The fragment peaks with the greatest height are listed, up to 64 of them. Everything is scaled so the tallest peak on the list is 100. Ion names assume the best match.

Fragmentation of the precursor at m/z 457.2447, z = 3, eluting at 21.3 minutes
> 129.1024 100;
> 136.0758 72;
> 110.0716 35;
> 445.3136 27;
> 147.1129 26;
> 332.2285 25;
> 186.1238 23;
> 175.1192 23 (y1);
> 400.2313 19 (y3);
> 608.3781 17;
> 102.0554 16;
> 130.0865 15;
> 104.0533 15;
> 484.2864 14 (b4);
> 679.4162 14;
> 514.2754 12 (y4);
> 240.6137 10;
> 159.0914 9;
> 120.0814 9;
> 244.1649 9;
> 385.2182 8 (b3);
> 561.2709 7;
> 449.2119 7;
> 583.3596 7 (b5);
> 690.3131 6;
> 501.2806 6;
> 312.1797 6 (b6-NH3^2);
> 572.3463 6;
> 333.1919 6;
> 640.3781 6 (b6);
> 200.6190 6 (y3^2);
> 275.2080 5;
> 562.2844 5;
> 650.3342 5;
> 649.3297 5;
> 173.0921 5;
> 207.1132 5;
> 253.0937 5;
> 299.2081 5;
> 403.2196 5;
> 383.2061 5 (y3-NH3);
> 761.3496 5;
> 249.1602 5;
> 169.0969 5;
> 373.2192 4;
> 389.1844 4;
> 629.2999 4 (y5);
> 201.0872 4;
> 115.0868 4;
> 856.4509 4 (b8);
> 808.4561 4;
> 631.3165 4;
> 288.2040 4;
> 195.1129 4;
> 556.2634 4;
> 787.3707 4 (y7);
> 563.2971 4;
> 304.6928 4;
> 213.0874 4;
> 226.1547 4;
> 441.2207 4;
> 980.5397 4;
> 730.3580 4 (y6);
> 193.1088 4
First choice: LRDVVGTDNPQR
Confidence in the match: firm
Mods: none; Elemental formula: C56H96N20O20; Calculated mass: 1368.7110 Da; Backbone bonds with an ion: 8 of 11; Order taken from the database: L1-D3, P10-Q11
Likely co-fragmented peptide: MKETAEAYLGKK, 3+, precursor 456.91. Ions: y1 147.11, y2 275.21, y3 332.23, b3 389.18, y4 445.31, b5 561.27, y5 608.38, y6 679.42, b6 690.31, b7 761.35, y7 808.46, y9 980.54

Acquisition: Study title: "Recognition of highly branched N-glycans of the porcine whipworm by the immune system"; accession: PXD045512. Sample: Trichuris suis. Cleavage enzyme: trypsin. The spectra were recorded on Q Exactive.